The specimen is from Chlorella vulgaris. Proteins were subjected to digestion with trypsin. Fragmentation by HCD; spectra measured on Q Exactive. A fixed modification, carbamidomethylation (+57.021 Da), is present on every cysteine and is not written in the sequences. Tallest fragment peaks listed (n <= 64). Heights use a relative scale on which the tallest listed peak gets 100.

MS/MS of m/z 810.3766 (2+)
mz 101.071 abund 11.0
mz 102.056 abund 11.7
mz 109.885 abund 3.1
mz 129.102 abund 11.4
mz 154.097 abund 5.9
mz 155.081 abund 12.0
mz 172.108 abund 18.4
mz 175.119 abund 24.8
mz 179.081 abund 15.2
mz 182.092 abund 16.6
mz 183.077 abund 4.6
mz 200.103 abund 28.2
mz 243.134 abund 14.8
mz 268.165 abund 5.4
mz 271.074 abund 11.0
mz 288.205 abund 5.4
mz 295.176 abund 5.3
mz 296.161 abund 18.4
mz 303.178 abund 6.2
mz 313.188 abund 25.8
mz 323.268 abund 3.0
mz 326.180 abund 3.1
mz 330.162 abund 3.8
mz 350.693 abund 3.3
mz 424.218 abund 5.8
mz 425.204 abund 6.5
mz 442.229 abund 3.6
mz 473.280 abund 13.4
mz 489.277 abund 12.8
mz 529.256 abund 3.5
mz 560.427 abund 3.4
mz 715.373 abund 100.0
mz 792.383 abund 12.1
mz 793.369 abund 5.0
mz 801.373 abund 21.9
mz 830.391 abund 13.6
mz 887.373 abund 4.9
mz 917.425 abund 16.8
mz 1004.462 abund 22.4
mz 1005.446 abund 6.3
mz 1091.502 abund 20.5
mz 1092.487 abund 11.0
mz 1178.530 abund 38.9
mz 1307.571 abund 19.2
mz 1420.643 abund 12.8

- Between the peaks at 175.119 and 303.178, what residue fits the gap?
  The gap amounts to 128.059; the matching residue is glutamine (Q) at residue mass 128.059.

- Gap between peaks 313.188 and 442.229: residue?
  The residue mass of glutamate (E) is 129.043, which matches the gap of 129.041.

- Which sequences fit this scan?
  1. QALESSSSDPESVQR (high, 99%)

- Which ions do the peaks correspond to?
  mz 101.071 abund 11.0 a1
mz 102.056 abund 11.7 immonium E
mz 109.885 abund 3.1 ?
mz 129.102 abund 11.4 ?
mz 154.097 abund 5.9 ?
mz 155.081 abund 12.0 ?
mz 172.108 abund 18.4 a2
mz 175.119 abund 24.8 y1
mz 179.081 abund 15.2 ?
mz 182.092 abund 16.6 b2-H2O
mz 183.077 abund 4.6 b2-NH3
mz 200.103 abund 28.2 b2
mz 243.134 abund 14.8 int LE
mz 268.165 abund 5.4 ?
mz 271.074 abund 11.0 ?
mz 288.205 abund 5.4 ?
mz 295.176 abund 5.3 b3-H2O
mz 296.161 abund 18.4 b3-NH3
mz 303.178 abund 6.2 y2
mz 313.188 abund 25.8 b3
mz 323.268 abund 3.0 ?
mz 326.180 abund 3.1 ?
mz 330.162 abund 3.8 ?
mz 350.693 abund 3.3 ?
mz 424.218 abund 5.8 b4-H2O
mz 425.204 abund 6.5 b4-NH3
mz 442.229 abund 3.6 b4
mz 473.280 abund 13.4 ?
mz 489.277 abund 12.8 y4
mz 529.256 abund 3.5 b5
mz 560.427 abund 3.4 ?
mz 715.373 abund 100.0 y6
mz 792.383 abund 12.1 ?
mz 793.369 abund 5.0 ?
mz 801.373 abund 21.9 precursor-H2O++
mz 830.391 abund 13.6 y7
mz 887.373 abund 4.9 b9-H2O
mz 917.425 abund 16.8 y8
mz 1004.462 abund 22.4 y9
mz 1005.446 abund 6.3 ?
mz 1091.502 abund 20.5 y10
mz 1092.487 abund 11.0 ?
mz 1178.530 abund 38.9 y11
mz 1307.571 abund 19.2 y12
mz 1420.643 abund 12.8 y13